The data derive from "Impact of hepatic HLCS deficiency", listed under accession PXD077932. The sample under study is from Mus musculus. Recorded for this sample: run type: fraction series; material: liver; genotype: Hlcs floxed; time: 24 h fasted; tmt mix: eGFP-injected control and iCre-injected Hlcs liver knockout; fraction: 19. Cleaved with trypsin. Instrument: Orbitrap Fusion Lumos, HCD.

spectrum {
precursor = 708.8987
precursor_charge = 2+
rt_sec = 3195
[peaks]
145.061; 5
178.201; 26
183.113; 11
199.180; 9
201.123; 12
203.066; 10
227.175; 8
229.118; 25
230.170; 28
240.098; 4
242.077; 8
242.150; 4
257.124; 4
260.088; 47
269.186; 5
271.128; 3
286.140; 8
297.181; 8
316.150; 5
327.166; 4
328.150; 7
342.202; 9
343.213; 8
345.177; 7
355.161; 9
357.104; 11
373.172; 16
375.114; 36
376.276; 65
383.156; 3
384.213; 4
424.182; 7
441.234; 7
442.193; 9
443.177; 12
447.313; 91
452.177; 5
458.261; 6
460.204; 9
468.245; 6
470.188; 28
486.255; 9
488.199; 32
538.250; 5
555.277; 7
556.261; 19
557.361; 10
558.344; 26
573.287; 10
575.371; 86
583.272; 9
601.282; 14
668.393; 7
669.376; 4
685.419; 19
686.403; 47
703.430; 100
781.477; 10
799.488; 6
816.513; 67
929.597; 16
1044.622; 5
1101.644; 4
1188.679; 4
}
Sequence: LDSGDLLQQAK(tmt) (confident, 99%)
Calculated mass: 1415.7823 Da
Precursor error: +0.4 ppm
Matched intensity: 81%
From protein: Nicotinate phosphoribosyltransferase (Naprt, Q8CC86)
Position in protein: 319-329
Organism: Mus musculus
Neutral mass: 1415.783 Da
Residues whose order the peaks leave open: L1-D2
Matched peaks:
145.061: int SG
199.180: int LL-CO
201.123: a2
203.066: int DS
227.175: int LL
229.118: b2
230.170: cleaved tag
242.077: int DSG-H2O
242.150: int LQ
257.124: int QQ
260.088: int DSG
286.140: int GDL
316.150: b3
342.202: int DLL
345.177: a4
355.161: b4-H2O
373.172: b4
375.114: int DSGD
376.276: y1
447.313: y2
460.204: a5
470.188: b5-H2O
488.199: b5
557.361: y3-H2O
558.344: y3-NH3
573.287: a6
575.371: y3
583.272: b6-H2O
601.282: b6
685.419: y4-H2O
686.403: y4-NH3
703.430: y4
799.488: y5-NH3
816.513: y5
929.597: y6
1044.622: y7
1101.644: y8
1188.679: y9